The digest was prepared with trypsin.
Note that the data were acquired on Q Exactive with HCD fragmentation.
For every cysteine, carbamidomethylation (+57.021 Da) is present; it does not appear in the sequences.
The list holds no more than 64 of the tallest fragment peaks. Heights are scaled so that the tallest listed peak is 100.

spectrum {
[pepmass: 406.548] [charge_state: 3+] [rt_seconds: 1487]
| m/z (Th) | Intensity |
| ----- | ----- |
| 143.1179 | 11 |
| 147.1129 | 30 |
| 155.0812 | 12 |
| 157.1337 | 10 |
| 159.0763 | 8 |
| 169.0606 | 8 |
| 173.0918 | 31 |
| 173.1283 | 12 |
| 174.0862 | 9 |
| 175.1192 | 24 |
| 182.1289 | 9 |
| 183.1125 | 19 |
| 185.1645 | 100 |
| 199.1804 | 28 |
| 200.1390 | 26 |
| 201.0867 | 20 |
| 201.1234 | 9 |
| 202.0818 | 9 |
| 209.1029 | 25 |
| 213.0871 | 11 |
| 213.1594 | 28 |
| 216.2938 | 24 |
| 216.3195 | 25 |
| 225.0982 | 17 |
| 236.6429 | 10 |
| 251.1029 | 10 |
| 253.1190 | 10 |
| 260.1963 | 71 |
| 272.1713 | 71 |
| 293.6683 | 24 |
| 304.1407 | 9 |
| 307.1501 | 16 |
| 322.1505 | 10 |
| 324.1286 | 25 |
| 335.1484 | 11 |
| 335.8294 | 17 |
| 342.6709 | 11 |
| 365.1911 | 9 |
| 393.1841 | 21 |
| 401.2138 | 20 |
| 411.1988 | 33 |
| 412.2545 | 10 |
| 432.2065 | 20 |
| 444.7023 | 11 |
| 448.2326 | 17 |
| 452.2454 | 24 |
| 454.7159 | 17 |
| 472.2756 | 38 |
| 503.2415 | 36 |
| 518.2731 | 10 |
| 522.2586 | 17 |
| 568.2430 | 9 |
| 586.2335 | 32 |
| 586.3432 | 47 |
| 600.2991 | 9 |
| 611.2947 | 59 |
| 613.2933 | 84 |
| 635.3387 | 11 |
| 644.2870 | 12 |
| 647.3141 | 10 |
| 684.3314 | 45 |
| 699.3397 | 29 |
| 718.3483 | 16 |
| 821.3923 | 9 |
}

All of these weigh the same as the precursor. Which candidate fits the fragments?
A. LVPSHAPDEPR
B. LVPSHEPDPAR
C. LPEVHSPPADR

A
Match counts for b and y ions: 13 for A, 9 for B and 2 for C.

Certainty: 99%
Annotation: [(175.1192, "y1"), (185.1645, "a2"), (213.1594, "b2"), (272.1713, "y2"), (304.1407, "internal PSH-H2O"), (307.1501, "y5²⁺"), (322.1505, "internal PSH"), (335.8294, "y9³⁺"), (342.6709, "y6²⁺"), (401.2138, "y3"), (411.1988, "y7²⁺"), (454.7159, "y8²⁺"), (503.2415, "y9²⁺"), (522.2586, "b10²⁺"), (613.2933, "y5"), (684.3314, "y6"), (821.3923, "y7")]